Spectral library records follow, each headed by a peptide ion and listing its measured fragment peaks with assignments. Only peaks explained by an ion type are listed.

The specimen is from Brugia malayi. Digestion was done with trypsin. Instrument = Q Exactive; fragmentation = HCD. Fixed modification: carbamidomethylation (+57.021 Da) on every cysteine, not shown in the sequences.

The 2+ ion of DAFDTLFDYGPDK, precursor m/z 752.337
120.080[100%] Imm-F
127.086[5%] internal-GP-28
129.102[10%] y1-18
130.085[3%] y1-17
136.075[9%] Imm-Y
147.112[12%] y1
155.080[7%] internal-GP
159.075[20%] a2
187.070[16%] b2
187.143[5%] internal-TL-28
191.117[2%] internal-AF-28
213.086[6%] internal-PD
215.138[2%] internal-TL
217.081[8%] internal-DT
219.112[2%] internal-AF
235.106[3%] internal-FD-28
244.128[2%] y2-18
262.139[5%] y2
263.101[13%] internal-FD
270.107[3%] internal-GPD
334.138[3%] b3
341.181[2%] y3-18
346.139[2%] internal-FDT-18
359.191[11%] y3
364.149[6%] internal-FDT
416.211[20%] y4
449.163[5%] b4
532.200[3%] b5-18
579.273[19%] y5
645.282[3%] b6-18
694.301[10%] y6
841.368[27%] y7
954.450[12%] y8
1055.495[10%] y9
1170.520[12%] y10
Confidence: almost certain